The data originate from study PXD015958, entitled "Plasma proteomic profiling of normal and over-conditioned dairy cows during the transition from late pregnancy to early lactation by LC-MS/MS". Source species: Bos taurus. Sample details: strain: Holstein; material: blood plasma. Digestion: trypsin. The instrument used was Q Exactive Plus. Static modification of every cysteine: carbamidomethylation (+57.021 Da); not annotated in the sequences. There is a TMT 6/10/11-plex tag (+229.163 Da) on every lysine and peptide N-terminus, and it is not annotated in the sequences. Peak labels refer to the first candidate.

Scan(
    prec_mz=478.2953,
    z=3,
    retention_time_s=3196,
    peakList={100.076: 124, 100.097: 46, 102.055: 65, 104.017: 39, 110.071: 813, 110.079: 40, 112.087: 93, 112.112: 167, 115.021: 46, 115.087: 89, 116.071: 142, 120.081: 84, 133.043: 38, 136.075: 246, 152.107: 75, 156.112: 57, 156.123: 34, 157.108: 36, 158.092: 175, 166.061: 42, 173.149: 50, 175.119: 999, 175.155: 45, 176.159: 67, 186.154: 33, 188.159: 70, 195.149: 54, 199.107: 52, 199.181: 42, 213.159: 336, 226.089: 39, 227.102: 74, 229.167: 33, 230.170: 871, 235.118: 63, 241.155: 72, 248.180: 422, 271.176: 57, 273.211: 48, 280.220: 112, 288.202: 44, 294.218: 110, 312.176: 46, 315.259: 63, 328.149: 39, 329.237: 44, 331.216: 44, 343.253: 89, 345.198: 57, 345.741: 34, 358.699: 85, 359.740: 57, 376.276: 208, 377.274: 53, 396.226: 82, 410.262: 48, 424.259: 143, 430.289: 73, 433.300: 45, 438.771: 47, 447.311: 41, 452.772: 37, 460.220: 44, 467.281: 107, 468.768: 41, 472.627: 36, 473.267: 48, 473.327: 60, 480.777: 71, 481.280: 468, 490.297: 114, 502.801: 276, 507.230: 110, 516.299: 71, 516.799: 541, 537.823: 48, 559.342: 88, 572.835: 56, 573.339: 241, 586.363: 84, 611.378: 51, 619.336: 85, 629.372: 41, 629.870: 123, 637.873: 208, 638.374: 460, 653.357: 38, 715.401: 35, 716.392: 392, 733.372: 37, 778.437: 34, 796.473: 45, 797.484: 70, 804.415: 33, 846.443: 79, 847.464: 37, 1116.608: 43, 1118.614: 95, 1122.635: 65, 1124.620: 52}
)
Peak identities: 102.06 is Imm-E, 112.09 is Imm-R-NH3, 157.11 is y1-H2O, 158.09 is y1-NH3, 175.12 is y1, 230.17 is cleaved tag, 271.18 is y2-NH3, 288.20 is y2, 294.22 is b1++, 359.74 is b2++, 424.26 is b3++, 481.28 is b4++, 516.80 is b5++, 573.34 is b6++, 586.36 is y5, 715.40 is y6, 846.44 is y7
ID: KMENALIR (confidence 0.99)
PTMs: only the fixed ones
Molecular formula: C57[13C]8H115N15[15N]2O16S
Calculated mass: 1431.8637 Da
Cleavages seen: 7 of 7
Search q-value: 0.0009
Protein's organism: Bos taurus
Order not fixed by the main ion series: none